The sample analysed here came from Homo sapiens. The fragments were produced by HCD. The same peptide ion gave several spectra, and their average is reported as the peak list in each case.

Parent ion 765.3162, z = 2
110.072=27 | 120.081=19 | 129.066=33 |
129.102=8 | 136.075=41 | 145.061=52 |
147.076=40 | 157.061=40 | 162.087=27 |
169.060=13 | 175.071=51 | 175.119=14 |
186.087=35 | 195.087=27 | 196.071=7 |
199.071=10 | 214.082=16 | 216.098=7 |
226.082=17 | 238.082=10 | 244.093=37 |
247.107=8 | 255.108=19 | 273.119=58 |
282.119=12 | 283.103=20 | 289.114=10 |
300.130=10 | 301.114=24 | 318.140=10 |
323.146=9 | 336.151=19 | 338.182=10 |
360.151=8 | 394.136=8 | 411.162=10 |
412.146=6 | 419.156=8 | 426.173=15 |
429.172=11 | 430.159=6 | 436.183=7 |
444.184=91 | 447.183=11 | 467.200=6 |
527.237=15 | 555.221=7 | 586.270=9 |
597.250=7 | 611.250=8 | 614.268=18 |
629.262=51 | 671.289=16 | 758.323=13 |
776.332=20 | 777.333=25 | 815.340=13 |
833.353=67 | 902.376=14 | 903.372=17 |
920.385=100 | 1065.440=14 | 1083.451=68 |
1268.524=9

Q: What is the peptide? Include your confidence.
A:
1. SSSGQYSGFGQHGSGS 99%

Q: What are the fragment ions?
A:
- 110.072: imm(H)
- 120.081: imm(F)
- 136.075: imm(Y)
- 145.061: y2-H2O
- 147.076: a2
- 157.061: b2-H2O
- 175.071: b2
- 186.087: internal GQ
- 195.087: internal HG
- 244.093: b3-H2O
- 255.108: internal SGQ-H2O
- 273.119: internal SGQ
- 282.119: internal HGS
- 289.114: y4-H2O
- 301.114: b4-H2O
- 323.146: internal GQH
- 360.151: internal SSGQ
- 426.173: y5-H2O
- 429.172: b5-H2O
- 430.159: b5-NH3
- 436.183: internal SGQY
- 444.184: y5
- 447.183: b5
- 555.221: y6-NH3
- 597.250: y12-H2O(2+)
- 611.250: y7-H2O
- 629.262: y7
- 758.323: y8-H2O
- 776.332: y8
- 815.340: y9-H2O
- 833.353: y9
- 902.376: y10-H2O
- 920.385: y10
- 1065.440: y11-H2O
- 1083.451: y11
- 1268.524: y13

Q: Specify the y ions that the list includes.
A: y5, y7, y8, y9, y10, y11 and y13.

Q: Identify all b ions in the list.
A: b2 and b5.

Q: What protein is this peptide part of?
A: Filaggrin-2 (FLG2, Q5D862), residues 876 to 891.

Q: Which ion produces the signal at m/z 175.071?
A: The identity of the m/z 175.071 peak is b2: the first 2 residues (SS), charge 1+.